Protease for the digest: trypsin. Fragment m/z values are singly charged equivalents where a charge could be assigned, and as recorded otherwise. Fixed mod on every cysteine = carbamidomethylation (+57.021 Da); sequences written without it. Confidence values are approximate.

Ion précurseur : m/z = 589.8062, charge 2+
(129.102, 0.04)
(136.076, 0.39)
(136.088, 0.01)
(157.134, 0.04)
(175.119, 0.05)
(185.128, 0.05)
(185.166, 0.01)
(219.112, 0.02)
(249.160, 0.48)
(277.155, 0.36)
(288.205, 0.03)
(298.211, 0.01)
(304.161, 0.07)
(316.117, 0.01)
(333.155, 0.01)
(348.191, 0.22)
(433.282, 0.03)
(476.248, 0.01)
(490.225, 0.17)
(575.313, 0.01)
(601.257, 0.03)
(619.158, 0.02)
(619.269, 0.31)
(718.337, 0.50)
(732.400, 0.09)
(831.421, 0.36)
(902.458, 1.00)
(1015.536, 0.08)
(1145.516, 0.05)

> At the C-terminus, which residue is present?
The residue is arginine (R).

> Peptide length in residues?
The peptide has 10 residues.

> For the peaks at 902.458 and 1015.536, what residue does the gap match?
A gap of 113.078 fits leucine or isoleucine (L/I), residue mass 113.084.

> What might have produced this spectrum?
1) YLALVEGEER (prob. 0.99)

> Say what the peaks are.
175.119 is y1 | 304.161 is y2 | 490.225 is y4 | 619.269 is y5 | 718.337 is y6 | 831.421 is y7 | 902.458 is y8 | 1015.536 is y9 | 277.155 is b2 | 348.191 is b3 | 601.257 is y5-H2O | 249.160 is a2 | 157.134 is int. LA-CO | 185.128 is int. LA | 298.211 is int. LAL | 136.076 is immonium Y